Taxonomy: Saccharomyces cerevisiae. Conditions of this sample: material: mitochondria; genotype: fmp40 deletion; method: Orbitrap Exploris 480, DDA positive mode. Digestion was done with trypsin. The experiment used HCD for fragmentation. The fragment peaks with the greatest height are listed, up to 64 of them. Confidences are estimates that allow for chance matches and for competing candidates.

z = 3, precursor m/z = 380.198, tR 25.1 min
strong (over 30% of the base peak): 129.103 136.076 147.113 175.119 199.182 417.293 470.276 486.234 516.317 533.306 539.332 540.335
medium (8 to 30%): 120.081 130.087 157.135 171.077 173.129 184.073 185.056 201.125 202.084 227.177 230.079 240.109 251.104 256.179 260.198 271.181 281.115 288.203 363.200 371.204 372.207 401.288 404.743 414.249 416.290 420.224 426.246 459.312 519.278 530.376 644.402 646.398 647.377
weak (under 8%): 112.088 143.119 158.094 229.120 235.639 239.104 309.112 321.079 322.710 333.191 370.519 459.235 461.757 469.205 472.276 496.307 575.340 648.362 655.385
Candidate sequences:
- TDDYKDIIR - almost certain, 99%
Mods: none | Formula: C49H79N13O18 | Calculated mass: 1137.5666 Da | Explained intensity: 20% | Backbone bonds with an ion: 6 of 8 | Protein: ATP-dependent permease MDL2, mitochondrial (MDL2, P33311)
Ions assigned: 175.12 [y(1) +R], 288.20 [y(2) +I], 401.29 [y(3) +I], 516.32 [y(4) +D], 644.40 [y(5) +K], 322.71 [y(5)^2], 461.76 [y(7)^2 +DY], 158.09 [y(1)-NH3], 271.18 [y(2)-NH3], 112.09 [immonium R-NH3], 136.08 [immonium Y]